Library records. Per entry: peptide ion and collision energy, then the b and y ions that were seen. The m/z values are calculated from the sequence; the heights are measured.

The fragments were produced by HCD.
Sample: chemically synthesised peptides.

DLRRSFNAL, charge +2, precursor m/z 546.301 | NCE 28
132.102 2 y1
203.139 3 y2
229.118 1 b2
271.164 1 b4++
314.680 1 b5++
317.182 1 y3
385.219 1 b3
388.214 1 b6++
432.246 6 y7++
445.236 3 b7++
480.754 3 b8++
488.788 100 y8++
541.320 1 b4
551.282 1 y5
707.383 1 y6
775.421 1 b6

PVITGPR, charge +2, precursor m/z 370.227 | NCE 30
175.119 10 y1
197.128 39 b2
272.166 3 y5++
272.172 3 y2
310.213 2 b3
329.193 9 y3
430.241 38 y4
543.325 100 y5
642.393 34 y6

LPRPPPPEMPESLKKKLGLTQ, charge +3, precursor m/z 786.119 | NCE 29
147.076 100 y1
211.144 4 b2
248.124 38 y2
281.179 14 b5++
329.705 13 b6++
330.208 6 y6++
367.245 20 b3
442.753 19 b8++
508.273 10 b9++
558.361 21 y10++
621.321 5 b11++
659.409 15 y6
664.837 5 b12++
671.409 41 y12++
736.929 12 y13++
849.977 7 y15++
884.499 47 b8
915.599 14 y8
995.556 11 y18++
1015.539 36 b9
1055.116 8 b19++
1073.606 22 y19++
1115.715 10 y10
1341.810 14 y12